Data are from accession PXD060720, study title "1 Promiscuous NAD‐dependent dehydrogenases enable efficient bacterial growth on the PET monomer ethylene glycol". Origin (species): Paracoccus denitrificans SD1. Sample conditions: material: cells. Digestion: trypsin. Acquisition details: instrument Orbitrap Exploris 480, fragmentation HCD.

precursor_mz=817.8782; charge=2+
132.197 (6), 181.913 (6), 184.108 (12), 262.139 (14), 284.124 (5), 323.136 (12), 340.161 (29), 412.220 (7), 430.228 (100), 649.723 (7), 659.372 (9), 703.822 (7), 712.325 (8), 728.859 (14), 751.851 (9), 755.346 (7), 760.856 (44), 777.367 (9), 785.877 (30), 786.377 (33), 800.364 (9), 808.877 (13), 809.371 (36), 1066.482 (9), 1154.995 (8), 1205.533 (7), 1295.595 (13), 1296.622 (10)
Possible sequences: {"NPQTQEM[Oxidation]MTKPADK": "50%", "NPQTQEMM[Oxidation]TKPADK": "45%"}
Neutral mass: 1633.742 Da
Fragment ions (top candidate): a(2) at 184.108, y(2) at 262.139, int. PAD at 284.124, b(3)-NH3 at 323.136, b(3) at 340.161, y(4)-H2O at 412.220, y(4) at 430.228, y(6) at 659.372, y(12)-NH3++ at 703.822, y(12)++ at 712.325, y(13)-CH4SO++ at 728.859, y(13)-H2O++ at 751.851, y(13)++ at 760.856, parent-CH4SO++ at 785.877, parent-CH4SO++ M+1 at 786.377, parent-H2O++ at 808.877, parent-NH3++ at 809.371, y(9) at 1066.482, b(10) at 1205.533, y(11) at 1295.595